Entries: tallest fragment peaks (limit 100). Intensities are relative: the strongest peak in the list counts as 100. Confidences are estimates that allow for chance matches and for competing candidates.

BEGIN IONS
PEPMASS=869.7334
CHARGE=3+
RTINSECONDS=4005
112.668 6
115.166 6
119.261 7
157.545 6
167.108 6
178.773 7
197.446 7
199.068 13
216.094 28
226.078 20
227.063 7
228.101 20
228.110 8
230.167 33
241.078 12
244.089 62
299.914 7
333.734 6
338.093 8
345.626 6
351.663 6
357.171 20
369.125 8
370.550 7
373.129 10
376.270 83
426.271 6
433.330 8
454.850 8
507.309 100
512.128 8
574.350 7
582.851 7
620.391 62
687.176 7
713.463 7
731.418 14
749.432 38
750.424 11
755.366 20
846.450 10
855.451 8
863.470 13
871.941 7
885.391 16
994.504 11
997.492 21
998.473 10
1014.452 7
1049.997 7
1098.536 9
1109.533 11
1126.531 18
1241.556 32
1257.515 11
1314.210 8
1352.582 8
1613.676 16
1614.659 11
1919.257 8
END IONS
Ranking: {"NEIQNRLEEDQEDMNELMK[TMT6plex]": "confident, 99%"}
Mods: a TMT 6/10/11-plex tag on K19 | Elemental formula: C103[13C]4H176N29[15N]O41S2 | Theoretical neutral mass: 2606.2155 Da | Error: -14.2 ppm | Intensity explained: 68% | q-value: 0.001 | Taxon: Mus musculus | Measured neutral mass: 2606.178 Da
Interpreted peaks: y1 +K[TMT6plex] (376.270) | y2 +M (507.309) | y3 +L (620.391) | y4 +E (749.432) | y5 +N (863.470) | y6 +M (994.504) | y7 +D (1109.533) | b2 +NE (244.089) | b3 +I (357.171) | b6 +QNR (755.366) | b8 +LE (997.492) | b9 +E (1126.531) | b10 +D (1241.556) | b13 +QED (1613.676) | y4-18 (731.418) | y5-17 (846.450) | b2-18 (226.078) | b2-17 (227.063) | b11-17 (1352.582) | a2 (216.094) | a9 (1098.536) | int. EDQ (373.129) | whole tag (230.167)

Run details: The sample analysed here came from Mus musculus. Sample details: run type: fraction series; material: striatum; mixed conditions: vehicle + L-dopa and sitagliptin + L-dopa; fraction: fraction 11. Protein digestion was performed with trypsin. Which instrument and fragmentation? Orbitrap Exploris 240 and HCD.